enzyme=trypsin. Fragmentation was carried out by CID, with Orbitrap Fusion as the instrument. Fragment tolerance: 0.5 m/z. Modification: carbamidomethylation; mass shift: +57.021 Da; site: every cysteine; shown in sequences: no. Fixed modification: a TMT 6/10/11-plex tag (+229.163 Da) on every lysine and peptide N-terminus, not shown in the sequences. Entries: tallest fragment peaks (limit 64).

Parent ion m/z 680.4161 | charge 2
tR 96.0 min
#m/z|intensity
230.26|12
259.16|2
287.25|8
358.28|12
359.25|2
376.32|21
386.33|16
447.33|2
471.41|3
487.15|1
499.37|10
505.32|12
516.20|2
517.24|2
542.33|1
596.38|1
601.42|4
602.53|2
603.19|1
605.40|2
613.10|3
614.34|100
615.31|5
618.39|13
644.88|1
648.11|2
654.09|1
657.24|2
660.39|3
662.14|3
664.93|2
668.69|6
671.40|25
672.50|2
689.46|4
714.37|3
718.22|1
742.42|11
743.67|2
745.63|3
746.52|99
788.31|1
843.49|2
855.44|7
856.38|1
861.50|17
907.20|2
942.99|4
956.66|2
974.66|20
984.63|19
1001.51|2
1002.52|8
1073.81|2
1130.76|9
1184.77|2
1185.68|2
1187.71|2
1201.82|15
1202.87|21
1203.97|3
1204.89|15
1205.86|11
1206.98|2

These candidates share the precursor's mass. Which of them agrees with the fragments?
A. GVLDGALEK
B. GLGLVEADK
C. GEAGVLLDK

Choice A, GVLDGALEK. b and y ions matched to peaks: 16 for A, 4 for B and 6 for C.

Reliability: very high
Peak identities: {"614.34": "b4", "746.52": "y5", "376.32": "y1", "974.66": "y7", "984.63": "b8", "861.50": "y6", "386.33": "b2", "618.39": "y3", "358.28": "a2 or y1-H2O", "505.32": "y2", "742.42": "b6", "499.37": "b3", "287.25": "b1", "855.44": "b7", "615.31": "b4 isotope", "601.42": "y3-NH3", "689.46": "y4", "471.41": "a3", "714.37": "a6", "1073.81": "y8", "259.16": "a1", "602.53": "y3-NH3 isotope", "856.38": "b7 isotope", "596.38": "b4-H2O"}